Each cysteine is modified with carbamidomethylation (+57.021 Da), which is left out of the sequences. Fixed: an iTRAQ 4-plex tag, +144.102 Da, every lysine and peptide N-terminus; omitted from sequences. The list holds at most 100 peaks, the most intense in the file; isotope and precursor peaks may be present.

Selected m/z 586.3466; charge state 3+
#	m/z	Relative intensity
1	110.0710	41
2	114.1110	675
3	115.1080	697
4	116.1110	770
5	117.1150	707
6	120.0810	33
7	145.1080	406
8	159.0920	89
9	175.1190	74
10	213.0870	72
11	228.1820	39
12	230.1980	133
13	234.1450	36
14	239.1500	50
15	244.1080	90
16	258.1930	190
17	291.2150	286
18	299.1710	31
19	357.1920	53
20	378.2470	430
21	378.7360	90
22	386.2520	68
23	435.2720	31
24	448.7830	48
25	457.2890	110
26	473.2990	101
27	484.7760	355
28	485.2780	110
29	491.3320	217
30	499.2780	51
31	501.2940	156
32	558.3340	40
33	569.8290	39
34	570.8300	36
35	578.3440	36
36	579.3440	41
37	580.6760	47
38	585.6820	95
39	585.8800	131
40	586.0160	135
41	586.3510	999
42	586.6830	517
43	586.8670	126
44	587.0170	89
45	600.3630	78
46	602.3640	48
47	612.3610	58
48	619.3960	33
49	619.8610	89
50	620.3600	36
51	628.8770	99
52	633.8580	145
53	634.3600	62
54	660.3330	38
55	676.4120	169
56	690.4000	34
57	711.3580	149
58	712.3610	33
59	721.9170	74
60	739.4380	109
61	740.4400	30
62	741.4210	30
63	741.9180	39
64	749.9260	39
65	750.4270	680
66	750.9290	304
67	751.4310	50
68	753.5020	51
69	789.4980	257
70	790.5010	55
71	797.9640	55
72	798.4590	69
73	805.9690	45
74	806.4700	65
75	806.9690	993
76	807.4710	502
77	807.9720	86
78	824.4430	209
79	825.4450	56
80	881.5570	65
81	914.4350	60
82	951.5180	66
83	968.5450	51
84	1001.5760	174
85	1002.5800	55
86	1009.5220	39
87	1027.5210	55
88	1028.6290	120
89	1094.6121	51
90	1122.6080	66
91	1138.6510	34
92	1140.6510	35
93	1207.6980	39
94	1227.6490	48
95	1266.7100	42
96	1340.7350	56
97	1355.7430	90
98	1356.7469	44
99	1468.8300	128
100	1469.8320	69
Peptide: LGWVRPDLGQLSK (confidence 0.99)
Mass error: -3.4 ppm | Cleavages seen: 11 of 12 | Order not shown by the fragments: P6-D7
Assignments: 114.1110 -> reporter | 115.1080 -> reporter | 116.1110 -> reporter | 117.1150 -> reporter | 145.1080 -> cleaved tag | 159.0920 -> imm(W) | 213.0870 -> internal PD | 230.1980 -> a1 | 244.1080 -> internal GW | 258.1930 -> b1 | 291.2150 -> y1 | 299.1710 -> internal LGQ | 378.2470 -> y2 | 378.7360 -> b5(2+) | 473.2990 -> a3 | 484.7760 -> b7(2+) | 485.2780 -> b7(2+) M+1 | 491.3320 -> y3 | 499.2780 -> internal GWVR | 501.2940 -> b3 | 569.8290 -> b9(2+) | 579.3440 -> y9(2+) | 580.6760 -> p-17(3+) | 586.3510 -> p(3+) | 586.6830 -> p(3+) M+1 | 587.0170 -> p(3+) M+2 | 600.3630 -> b4 | 602.3640 -> y4-17 | 619.3960 -> y4 | 628.8770 -> y10(2+) | 633.8580 -> b10(2+) | 634.3600 -> b10(2+) M+1 | 676.4120 -> y5 | 690.4000 -> b11(2+) | 721.9170 -> y11(2+) | 739.4380 -> b5-17 | 740.4400 -> b5-17 M+1 | 741.4210 -> y12-18(2+) | 741.9180 -> y12-17(2+) | 750.4270 -> y12(2+) | 750.9290 -> y12(2+) M+1 | 751.4310 -> y12(2+) M+2 | 789.4980 -> y6 | 790.5010 -> y6 M+1 | 951.5180 -> b7-17 | 968.5450 -> b7 | 1001.5760 -> y8 | 1002.5800 -> y8 M+1 | 1138.6510 -> b9 | 1140.6510 -> y9-17 | 1266.7100 -> b10

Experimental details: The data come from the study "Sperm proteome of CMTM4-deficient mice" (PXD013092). Sample: Mus musculus. Experimental condition: material: sperm; itraq mix: Cmtm4 knockout and wild type. Digestion of the proteins employed trypsin. Measurements were performed with Q Exactive as the instrument.